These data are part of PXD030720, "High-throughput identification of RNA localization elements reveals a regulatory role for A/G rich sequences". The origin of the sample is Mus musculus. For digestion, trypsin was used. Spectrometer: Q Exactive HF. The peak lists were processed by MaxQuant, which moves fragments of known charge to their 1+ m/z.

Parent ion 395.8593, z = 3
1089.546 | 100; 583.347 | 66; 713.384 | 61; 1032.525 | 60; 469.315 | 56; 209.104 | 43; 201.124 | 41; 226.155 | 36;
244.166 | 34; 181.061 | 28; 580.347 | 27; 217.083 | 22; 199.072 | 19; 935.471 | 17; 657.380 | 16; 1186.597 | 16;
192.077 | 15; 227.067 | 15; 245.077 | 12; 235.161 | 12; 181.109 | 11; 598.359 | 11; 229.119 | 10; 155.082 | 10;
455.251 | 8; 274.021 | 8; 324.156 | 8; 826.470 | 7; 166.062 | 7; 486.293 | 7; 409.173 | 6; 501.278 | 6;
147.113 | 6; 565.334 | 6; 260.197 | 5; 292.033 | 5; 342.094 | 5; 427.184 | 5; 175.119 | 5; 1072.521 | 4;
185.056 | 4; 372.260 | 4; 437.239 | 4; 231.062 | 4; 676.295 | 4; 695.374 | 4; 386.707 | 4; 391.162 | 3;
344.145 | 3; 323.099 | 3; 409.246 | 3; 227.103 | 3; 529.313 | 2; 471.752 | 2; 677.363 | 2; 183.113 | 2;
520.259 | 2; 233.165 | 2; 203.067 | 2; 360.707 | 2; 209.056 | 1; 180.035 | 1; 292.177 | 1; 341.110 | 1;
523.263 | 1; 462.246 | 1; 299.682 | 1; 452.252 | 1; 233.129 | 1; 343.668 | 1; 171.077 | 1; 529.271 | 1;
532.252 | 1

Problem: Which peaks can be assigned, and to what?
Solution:
m/z 147.113: y1 +K
m/z 244.166: y2 +P
m/z 372.260: y3 +K
m/z 469.315: y4 +P
m/z 235.161: y4^2
m/z 598.359: y5 +E
m/z 299.682: y5^2
m/z 713.384: y6 +D
m/z 826.470: y7 +I
m/z 245.077: b2 +ED
m/z 226.155: y2-18
m/z 580.347: y5-18
m/z 695.374: y6-18
m/z 462.246: y8-18^2
m/z 227.067: b2-18
m/z 342.094: b3-18
m/z 217.083: a2
m/z 344.145: internal DDI
m/z 452.252: internal EPKP

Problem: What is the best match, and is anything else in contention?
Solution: EDDIDEPKPK
Confidence in the match: 99%

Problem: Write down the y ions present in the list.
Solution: y1, y2, y3, y4, y5, y6 and y7.

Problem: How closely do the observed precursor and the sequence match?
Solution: The theoretical value, m/z 395.8593, yields a relative error of 0.0 ppm.

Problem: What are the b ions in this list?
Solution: b2.